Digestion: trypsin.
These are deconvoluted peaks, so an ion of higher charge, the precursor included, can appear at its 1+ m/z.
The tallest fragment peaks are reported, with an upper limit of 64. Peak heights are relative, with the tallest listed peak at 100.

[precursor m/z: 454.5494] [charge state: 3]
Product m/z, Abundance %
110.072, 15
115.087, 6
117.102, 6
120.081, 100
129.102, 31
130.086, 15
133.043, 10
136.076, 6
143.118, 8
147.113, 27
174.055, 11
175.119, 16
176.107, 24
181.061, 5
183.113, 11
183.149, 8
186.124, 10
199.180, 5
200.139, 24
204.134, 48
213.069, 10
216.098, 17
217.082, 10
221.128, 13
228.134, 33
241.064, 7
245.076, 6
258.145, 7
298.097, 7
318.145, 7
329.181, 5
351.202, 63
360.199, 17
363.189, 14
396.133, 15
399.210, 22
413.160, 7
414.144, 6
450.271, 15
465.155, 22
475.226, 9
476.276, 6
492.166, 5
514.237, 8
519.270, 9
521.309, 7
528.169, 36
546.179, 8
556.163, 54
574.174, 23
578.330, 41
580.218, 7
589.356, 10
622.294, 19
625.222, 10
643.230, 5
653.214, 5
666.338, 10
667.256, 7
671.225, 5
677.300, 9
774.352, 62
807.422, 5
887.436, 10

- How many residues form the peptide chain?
  The peptide has 12 residues.

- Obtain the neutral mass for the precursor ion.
  1360.626 Da [(m/z − 1.00728) × 3].

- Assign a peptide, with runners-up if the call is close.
  EM[Oxidation]HC[Carbamidomethyl]PLGAVFGK - 99%

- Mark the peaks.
  110.072 imm(H)
120.081 imm(F)
129.102 y1-H2O
130.086 y1-NH3
133.043 imm(C(cam))
147.113 y1
176.107 y3++
186.124 y2-H2O
204.134 y2
228.134 internal-GAV
298.097 internal-HC[Carbamidomethyl]
351.202 y3
396.133 b3-H2O
414.144 b3
450.271 y4
521.309 y5
546.179 a4
556.163 b4-H2O
574.174 b4
578.330 y6
643.230 a5
653.214 b5-H2O
671.225 b5